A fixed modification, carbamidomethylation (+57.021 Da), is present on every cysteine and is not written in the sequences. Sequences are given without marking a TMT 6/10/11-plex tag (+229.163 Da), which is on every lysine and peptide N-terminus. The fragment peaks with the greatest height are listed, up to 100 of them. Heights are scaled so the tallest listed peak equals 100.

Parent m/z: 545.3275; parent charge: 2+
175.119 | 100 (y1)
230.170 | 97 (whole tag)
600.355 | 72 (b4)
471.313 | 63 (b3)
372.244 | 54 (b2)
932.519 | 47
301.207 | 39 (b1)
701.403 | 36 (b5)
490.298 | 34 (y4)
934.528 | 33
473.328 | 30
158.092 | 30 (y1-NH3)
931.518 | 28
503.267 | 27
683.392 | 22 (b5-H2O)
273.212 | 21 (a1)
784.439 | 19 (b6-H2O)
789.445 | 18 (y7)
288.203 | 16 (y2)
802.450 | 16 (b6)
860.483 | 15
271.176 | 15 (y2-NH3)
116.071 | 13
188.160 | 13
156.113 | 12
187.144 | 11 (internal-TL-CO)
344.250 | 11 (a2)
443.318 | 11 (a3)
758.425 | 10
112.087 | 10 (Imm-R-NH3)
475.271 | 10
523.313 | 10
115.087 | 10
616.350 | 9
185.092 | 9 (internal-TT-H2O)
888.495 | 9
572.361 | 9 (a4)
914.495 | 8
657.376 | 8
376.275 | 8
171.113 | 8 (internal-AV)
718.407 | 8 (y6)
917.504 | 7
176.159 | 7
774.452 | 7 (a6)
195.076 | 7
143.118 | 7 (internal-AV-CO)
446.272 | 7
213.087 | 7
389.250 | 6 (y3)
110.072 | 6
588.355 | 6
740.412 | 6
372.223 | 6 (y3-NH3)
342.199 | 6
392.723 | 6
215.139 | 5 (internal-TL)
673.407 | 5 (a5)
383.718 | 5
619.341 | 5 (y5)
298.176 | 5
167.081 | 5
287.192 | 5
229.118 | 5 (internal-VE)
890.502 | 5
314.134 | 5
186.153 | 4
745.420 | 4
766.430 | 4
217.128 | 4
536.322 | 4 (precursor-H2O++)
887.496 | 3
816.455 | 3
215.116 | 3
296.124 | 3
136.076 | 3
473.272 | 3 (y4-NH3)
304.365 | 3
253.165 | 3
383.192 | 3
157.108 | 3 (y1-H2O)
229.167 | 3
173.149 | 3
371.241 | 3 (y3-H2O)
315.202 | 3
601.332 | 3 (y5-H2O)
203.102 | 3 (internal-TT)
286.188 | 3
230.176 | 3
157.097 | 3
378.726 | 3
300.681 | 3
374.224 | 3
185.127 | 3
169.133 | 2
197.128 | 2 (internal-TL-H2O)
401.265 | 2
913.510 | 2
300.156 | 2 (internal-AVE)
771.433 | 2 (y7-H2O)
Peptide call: AAVETTLR
Assignment confidence: firm, 99%
Modified residues: only the fixed ones | Monoisotopic mass: 1088.6393 Da | Backbone bonds with an ion: 7 of 7 | Protein match: Cingulin (CGN, Q9P2M7) | Neutral mass: 1088.640 Da | Order not fixed by the main ion series: none

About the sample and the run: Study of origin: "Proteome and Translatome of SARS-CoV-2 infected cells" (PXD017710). Sample from Homo sapiens. The sample: run type: fraction series; material: cells; fraction: 3. Digestion was done with trypsin. Fragmentation: HCD; instrument: Q Exactive HF.